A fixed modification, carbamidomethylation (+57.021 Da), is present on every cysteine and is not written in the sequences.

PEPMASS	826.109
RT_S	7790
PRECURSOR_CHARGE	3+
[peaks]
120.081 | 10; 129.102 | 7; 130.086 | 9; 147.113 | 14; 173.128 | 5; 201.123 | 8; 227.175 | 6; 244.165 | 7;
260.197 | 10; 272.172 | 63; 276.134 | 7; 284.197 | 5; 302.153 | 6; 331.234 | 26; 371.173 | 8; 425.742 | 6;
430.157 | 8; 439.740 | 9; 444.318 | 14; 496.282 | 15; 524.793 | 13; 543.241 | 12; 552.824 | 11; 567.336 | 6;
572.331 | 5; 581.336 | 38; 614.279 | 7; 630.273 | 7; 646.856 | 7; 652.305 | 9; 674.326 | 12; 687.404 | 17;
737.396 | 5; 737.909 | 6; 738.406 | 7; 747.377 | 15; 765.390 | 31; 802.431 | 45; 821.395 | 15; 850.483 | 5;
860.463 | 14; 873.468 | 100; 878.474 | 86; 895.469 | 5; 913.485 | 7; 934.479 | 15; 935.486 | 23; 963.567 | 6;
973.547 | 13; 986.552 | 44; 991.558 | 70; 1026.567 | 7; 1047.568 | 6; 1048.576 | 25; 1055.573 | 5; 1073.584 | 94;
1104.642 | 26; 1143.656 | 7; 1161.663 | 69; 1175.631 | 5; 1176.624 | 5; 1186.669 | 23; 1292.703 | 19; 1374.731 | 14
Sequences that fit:
* EAM(ox)LKPNIIFQQLLFWTDPR | 0.90
Molecular formula: C116H178N28O30S
Monoisotopic mass: 2475.2984 Da
Matched intensity: 13%
Bond coverage: 8 of 19
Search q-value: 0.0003
Organism: Saccharomyces cerevisiae
Order not fixed by the main ion series: E1-I8, F10-Q11, W16-D18, P19-R20
Matched peaks:
272.172 y2
674.326 y5
821.395 y6
934.479 y7
1047.568 y8
1175.631 y9
913.485 b8
1026.567 b9
895.469 b8-H2O
120.081 imm. F
1176.624 y9 M+1
Likely interfering peptide: EQIHGSIIILGMLSLADNEIALK (3+, m/z 826.79): y1 147.113, y2 260.197, y3 331.234, y4 444.318, b6 652.305, y6 687.404, b7 765.390, y7 802.431, y8 873.468, b8 878.474, y9 986.552, b9 991.558, y10 1073.584, b10 1104.642, b11 1161.663, y11 1186.669, b12 1292.703, y13 1374.731

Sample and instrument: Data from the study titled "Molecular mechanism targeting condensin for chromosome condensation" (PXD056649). Source species: Saccharomyces cerevisiae. Crosslinking mass spectrometry of recombinant budding yeast proteins to map how the shugoshin Sgo1 binds the condensin subunit Ycg1. Full-length Sgo1 with the condensin holo-complex, and an Sgo1 fragment (350-590) with a Ycg1-Brn1 subcomplex, were crosslinked with BS3 or EDC and the crosslinked bands were digested and analysed. Purified proteins crosslinked with BS3 (or EDC/NHS), resolved by SDS-PAGE, bands reduced, alkylated, digested with GluC plus trypsin or trypsin only; EASY-Spray 50 cm C18 nanoLC, Orbitrap Fusion Lumos, high/high MS and MS2 in Orbitrap. The sample: material: recombinant full-length Sgo1 with condensin holo-complex; treatment: BS3 crosslinking; extract: gel band, GluC then trypsin digest. Proteins were cut into peptides with trypsin. Data acquired on Orbitrap Fusion Lumos.